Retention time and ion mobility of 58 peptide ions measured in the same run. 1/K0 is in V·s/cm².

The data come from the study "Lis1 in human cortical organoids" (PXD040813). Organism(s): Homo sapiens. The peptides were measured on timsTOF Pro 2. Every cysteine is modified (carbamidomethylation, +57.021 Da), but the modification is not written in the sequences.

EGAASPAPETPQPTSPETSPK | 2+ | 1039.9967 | 27.7 min | 1.121
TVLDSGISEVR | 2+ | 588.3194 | 38.9 min | 0.872
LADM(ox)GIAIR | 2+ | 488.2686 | 29.7 min | 0.797
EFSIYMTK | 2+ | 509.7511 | 42.9 min | 0.823
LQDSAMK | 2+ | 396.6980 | 5.8 min | 0.722
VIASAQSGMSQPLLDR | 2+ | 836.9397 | 43.5 min | 1.021
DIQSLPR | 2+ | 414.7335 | 22.9 min | 0.732
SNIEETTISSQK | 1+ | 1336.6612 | 18.2 min | 1.533
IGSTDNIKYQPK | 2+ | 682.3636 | 16.1 min | 0.935
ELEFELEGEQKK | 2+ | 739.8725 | 36.3 min | 1.006
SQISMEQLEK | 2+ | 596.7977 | 31.7 min | 0.871
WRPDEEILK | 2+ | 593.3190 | 38.6 min | 0.890
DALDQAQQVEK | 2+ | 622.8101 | 25.0 min | 0.880
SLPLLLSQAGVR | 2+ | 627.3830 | 60.1 min | 0.915
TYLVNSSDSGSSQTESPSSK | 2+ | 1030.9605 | 22.5 min | 1.117
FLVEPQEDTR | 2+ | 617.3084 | 33.3 min | 0.887
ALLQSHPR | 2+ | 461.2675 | 7.4 min | 0.804
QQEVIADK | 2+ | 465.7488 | 8.1 min | 0.787
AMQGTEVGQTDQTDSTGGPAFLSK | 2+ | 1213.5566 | 45.2 min | 1.257
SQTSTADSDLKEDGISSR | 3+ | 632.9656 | 19.4 min | 0.836
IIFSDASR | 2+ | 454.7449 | 26.0 min | 0.782
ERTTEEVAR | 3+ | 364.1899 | 3.1 min | 0.677
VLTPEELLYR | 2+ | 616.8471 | 59.4 min | 0.892
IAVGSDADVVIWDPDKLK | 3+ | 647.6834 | 62.3 min | 0.907
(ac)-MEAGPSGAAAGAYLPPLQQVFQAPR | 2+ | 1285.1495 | 93.1 min | 1.261
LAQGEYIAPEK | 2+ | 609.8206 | 23.9 min | 0.884
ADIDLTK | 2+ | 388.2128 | 18.1 min | 0.713
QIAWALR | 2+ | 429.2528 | 41.1 min | 0.741
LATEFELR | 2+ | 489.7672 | 40.8 min | 0.803
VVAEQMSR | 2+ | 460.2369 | 9.3 min | 0.776
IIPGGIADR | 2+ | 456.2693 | 20.7 min | 0.783
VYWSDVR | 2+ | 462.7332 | 30.3 min | 0.795
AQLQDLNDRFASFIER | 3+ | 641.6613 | 61.9 min | 0.819
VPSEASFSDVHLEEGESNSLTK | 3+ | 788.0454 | 47.6 min | 0.934
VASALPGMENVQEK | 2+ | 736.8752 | 37.4 min | 0.975
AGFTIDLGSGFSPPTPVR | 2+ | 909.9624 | 71.9 min | 1.052
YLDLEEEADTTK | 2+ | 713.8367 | 40.1 min | 0.962
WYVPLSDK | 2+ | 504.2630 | 47.8 min | 0.807
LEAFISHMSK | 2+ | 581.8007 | 30.0 min | 0.874
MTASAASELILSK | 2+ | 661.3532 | 48.8 min | 0.933
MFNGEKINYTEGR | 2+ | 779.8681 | 28.1 min | 1.002
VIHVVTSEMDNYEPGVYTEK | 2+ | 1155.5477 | 50.2 min | 1.181
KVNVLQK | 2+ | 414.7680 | 5.1 min | 0.733
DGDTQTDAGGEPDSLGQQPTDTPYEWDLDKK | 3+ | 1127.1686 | 54.8 min | 1.014
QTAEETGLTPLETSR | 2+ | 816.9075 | 36.2 min | 0.998
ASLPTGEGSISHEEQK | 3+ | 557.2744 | 19.7 min | 0.827
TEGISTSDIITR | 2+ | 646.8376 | 38.7 min | 0.914
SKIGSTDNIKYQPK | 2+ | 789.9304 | 13.6 min | 0.978
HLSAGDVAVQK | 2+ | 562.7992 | 13.6 min | 0.849
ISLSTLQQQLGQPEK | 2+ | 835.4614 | 55.6 min | 1.046
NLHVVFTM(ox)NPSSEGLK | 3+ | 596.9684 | 42.4 min | 0.796
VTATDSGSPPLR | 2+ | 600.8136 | 18.2 min | 0.868
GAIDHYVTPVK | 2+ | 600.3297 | 26.1 min | 0.894
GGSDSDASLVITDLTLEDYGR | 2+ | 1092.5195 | 73.6 min | 1.163
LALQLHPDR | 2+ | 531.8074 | 27.5 min | 0.863
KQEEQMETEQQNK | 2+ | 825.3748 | 3.9 min | 0.961
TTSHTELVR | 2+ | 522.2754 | 4.4 min | 0.833
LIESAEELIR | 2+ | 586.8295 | 49.8 min | 0.871